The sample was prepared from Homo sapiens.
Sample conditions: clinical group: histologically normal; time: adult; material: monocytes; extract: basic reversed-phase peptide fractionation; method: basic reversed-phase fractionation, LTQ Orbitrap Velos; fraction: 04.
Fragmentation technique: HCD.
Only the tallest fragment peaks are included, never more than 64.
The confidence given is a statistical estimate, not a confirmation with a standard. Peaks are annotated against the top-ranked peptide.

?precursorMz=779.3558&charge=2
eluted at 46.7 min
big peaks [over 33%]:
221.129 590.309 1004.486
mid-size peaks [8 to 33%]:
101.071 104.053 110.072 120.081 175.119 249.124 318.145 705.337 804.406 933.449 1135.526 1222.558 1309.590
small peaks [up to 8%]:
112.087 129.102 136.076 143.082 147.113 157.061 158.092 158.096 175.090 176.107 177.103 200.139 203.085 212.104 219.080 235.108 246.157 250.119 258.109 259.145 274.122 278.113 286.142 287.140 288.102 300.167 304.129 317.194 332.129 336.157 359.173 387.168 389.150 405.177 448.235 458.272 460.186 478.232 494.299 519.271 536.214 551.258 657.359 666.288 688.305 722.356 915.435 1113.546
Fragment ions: 175.119 is y1 +R | 246.157 is y2 +A | 317.194 is y3 +A | 448.235 is y4 +M | 519.271 is y5 +A | 590.309 is y6 +A | 705.337 is y7 +D | 804.406 is y8 +V | 933.449 is y9 +E | 1004.486 is y10 +A | 1135.526 is y11 +M | 1222.558 is y12 +S | 1309.590 is y13 +S | 249.124 is b2 +TF | 336.157 is b3 +S | 158.092 is y1-NH3 | 300.167 is y3-NH3 | 688.305 is y7-NH3 | 915.435 is y9-H2O | 318.145 is b3-H2O | 405.177 is b4-H2O | 536.214 is b5-H2O | 221.129 is a2 | 143.082 is int. AA | 175.090 is int. MA-CO | 203.085 is int. MA | 219.080 is int. SM | 235.108 is int. FS | 258.109 is int. DAA | 274.122 is int. AAM | 286.142 is int. VDA | 332.129 is int. MAE | 389.150 is int. DAAM | 104.053 is imm M | 112.087 is imm R-NH3 | 120.081 is imm F
Best candidate: TFSSMAEVDAAMAAR (99%)
Modified residues: none
Formula: C64H104N18O23S2
Bonds covered: 13 of 14
Measured neutral mass: 1556.697 Da